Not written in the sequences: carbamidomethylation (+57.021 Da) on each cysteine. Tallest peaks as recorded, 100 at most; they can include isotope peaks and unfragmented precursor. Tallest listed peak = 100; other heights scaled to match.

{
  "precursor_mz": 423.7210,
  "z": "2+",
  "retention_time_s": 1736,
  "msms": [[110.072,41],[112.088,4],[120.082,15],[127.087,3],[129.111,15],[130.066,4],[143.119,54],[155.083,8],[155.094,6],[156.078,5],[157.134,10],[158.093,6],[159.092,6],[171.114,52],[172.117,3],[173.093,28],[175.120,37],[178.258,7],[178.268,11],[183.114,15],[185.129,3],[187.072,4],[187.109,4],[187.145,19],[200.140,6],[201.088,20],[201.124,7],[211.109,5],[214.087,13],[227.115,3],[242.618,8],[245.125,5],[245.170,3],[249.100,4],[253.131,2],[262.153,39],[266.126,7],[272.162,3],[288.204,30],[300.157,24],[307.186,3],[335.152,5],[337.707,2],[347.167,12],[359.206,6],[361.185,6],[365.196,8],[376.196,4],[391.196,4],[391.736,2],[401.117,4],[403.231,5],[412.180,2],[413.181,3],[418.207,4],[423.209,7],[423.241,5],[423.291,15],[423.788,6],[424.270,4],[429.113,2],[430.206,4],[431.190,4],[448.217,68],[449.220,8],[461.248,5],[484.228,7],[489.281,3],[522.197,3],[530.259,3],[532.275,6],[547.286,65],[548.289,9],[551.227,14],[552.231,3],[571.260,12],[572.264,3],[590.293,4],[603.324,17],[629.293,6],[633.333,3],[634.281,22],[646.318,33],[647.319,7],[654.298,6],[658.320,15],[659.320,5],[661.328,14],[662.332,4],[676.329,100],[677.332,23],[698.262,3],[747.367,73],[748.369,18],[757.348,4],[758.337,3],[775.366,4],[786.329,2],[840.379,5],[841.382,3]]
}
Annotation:
175.120,y1
262.153,y2
391.196,y3
448.217,y4
547.286,y5
676.329,y6
747.367,y7
171.114,b2
300.157,b3
158.093,y1-NH3
245.125,y2-NH3
430.206,y4-H2O
431.190,y4-NH3
530.259,y5-NH3
658.320,y6-H2O
143.119,a2
272.162,a3
187.072,internal GE
112.088,Imm-R-NH3
172.117,b2 isotope
449.220,y4 isotope
548.289,y5 isotope
659.320,y6-H2O isotope
677.332,y6 isotope
748.369,y7 isotope
Interpretation: VAEVGESR - confident, 99%
Calculated monoisotopic mass: 845.4243 Da
Mass error: +3.7 ppm
Share of listed intensity explained: 51%
Bonds covered: 7 of 7
Protein: Ribosomal RNA large subunit methyltransferase H (rlmH, Q2K2W7)
Organism: Rhizobium etli
Neutral mass: 845.427 Da
Likely co-fragmented peptide: AENEDLR, 2+, precursor 423.70. Ions: b2 201.088, y2 288.204, y3 403.231, y4 532.275, y5 646.318, y6 775.366

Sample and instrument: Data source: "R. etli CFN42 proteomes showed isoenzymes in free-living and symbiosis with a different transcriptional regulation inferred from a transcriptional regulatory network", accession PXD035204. The biological source of the sample is Rhizobium etli CFN 42. Experimental condition: strain: CFN42; material: bacteroids from root nodules; setting: symbiosis with Phaseolus vulgaris; time: 18 days post-inoculation. Enzyme used for proteolysis: trypsin. Fragment spectra were generated by HCD and measured on LTQ.